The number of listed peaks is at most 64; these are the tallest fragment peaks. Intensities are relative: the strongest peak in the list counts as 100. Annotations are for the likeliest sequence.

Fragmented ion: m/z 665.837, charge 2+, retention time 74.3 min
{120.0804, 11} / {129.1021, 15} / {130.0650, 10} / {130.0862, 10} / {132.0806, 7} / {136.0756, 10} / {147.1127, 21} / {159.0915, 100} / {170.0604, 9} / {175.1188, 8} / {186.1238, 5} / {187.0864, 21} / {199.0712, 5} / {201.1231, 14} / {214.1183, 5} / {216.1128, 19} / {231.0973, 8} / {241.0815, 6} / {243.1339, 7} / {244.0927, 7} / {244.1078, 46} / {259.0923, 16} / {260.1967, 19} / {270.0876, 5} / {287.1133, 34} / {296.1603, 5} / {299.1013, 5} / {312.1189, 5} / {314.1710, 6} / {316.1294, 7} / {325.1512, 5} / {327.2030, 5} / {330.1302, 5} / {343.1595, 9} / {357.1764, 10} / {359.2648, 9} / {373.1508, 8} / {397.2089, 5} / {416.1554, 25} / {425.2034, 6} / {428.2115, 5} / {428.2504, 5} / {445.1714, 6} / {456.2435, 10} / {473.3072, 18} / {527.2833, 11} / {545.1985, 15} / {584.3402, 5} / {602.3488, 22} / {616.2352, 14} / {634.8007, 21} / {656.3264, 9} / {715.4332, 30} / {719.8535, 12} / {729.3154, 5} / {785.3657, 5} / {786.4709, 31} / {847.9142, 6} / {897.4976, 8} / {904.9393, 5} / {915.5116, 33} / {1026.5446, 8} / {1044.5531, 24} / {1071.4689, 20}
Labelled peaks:
  147.1127 y(1)
  260.1967 y(2)
  359.2648 y(3)
  473.3072 y(4)
  602.3488 y(5)
  715.4332 y(6)
  786.4709 y(7)
  915.5116 y(8)
  1044.5531 y(9)
  287.1133 b(2)
  416.1554 b(3)
  545.1985 b(4)
  616.2352 b(5)
  729.3154 b(6)
  1071.4689 b(9)
  129.1021 y(1)-18
  130.0862 y(1)-17
  584.3402 y(5)-18
  897.4976 y(8)-18
  1026.5446 y(9)-18
  186.1238 internal-NV-28
  214.1183 internal-NV
  231.0973 internal-EE-28
  241.0815 internal-EE-18
  243.1339 internal-LE
  244.0927 internal-EN
  259.0923 internal-EE
  296.1603 internal-EAL-18
  312.1189 internal-EEA-18
  314.1710 internal-EAL
  316.1294 internal-WE
  325.1512 internal-ENV-18
  327.2030 internal-NVI
  330.1302 internal-EEA
  343.1595 internal-ENV
  357.1764 internal-LEN
  428.2115 internal-ALEN
  445.1714 internal-WEE
  456.2435 internal-LENV
  159.0915 immonium W
Candidates:
- [Carbamyl]-GWEEALENVIK (0.99)
Modifications: carbamylation on the N-terminus
Share of listed intensity explained: 69%
Bonds covered: 9 of 10
Protein's organism: Homo sapiens
Order not fixed by the main ion series: G1-W2

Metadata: Biological source: Homo sapiens. The sample: clinical group: histologically normal; time: fetal; material: testis; extract: basic reversed-phase peptide fractionation; method: basic reversed-phase fractionation, LTQ Orbitrap Elite; fraction: 06. The proteins had been digested by trypsin. Frag. method: HCD.